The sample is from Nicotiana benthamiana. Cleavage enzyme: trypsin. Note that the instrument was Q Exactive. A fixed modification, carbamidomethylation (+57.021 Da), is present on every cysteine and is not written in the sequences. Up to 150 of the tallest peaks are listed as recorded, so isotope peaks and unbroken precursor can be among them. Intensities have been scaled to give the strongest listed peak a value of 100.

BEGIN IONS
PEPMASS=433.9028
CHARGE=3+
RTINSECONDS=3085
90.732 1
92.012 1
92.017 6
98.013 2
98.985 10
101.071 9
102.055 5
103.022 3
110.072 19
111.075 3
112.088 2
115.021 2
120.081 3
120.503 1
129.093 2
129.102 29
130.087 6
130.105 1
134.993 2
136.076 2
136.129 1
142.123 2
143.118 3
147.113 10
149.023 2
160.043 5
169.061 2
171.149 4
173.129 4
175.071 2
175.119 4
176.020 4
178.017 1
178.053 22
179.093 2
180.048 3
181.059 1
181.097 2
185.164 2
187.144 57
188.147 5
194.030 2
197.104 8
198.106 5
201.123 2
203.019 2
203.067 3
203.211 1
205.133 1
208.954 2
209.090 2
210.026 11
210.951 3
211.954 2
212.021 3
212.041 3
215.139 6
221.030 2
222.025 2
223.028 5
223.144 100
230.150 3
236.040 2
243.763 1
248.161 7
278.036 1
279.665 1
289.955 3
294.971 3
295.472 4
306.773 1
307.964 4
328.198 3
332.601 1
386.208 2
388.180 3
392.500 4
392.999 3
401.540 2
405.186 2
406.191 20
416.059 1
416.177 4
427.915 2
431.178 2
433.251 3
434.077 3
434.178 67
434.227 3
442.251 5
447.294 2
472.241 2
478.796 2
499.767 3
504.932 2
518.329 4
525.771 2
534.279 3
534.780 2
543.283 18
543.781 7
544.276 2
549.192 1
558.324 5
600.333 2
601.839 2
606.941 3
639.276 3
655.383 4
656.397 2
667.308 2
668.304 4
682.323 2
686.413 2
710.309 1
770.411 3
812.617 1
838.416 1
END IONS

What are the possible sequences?
- TISDLDHAAKTK | 99%

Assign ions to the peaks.
110.07 -> imm(H) | 111.08 -> imm(H) isotope | 129.10 -> y1-18 | 130.09 -> y1-17 | 130.11 -> y1-18 isotope | 147.11 -> y1 | 187.14 -> a2 | 188.15 -> a2 isotope | 215.14 -> b2 | 230.15 -> y2-18 | 248.16 -> y2 | 328.20 -> y6^2+ | 431.18 -> int(SDLD) | 442.25 -> y8^2+ | 447.29 -> y4 | 499.77 -> y9^2+ | 518.33 -> y5 | 534.28 -> y10-18^2+ | 534.78 -> y10-18^2+ isotope | 543.28 -> y10^2+ | 543.78 -> y10^2+ isotope | 655.38 -> y6 | 770.41 -> y7